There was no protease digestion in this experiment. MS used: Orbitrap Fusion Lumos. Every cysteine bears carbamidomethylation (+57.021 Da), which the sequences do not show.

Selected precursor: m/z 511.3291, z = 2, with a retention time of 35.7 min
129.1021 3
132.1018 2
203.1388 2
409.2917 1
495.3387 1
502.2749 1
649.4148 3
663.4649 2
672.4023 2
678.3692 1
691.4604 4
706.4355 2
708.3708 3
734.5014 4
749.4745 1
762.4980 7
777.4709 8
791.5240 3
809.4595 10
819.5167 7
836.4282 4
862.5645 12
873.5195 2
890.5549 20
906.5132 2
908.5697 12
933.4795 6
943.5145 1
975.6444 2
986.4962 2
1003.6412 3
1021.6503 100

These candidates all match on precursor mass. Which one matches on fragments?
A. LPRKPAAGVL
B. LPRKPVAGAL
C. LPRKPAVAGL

B

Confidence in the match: confident
Fragment matches: [(132.1018, "y1+"), (203.1388, "y2+"), (495.3387, "b4+"), (649.4148, "int PRKPVA"), (663.4649, "a6+"), (691.4604, "b6+"), (734.5014, "a7+"), (762.4980, "b7+"), (791.5240, "a8+"), (819.5167, "b8+"), (862.5645, "a9+"), (890.5549, "b9+"), (908.5697, "y9+"), (1021.6503, "prec+")]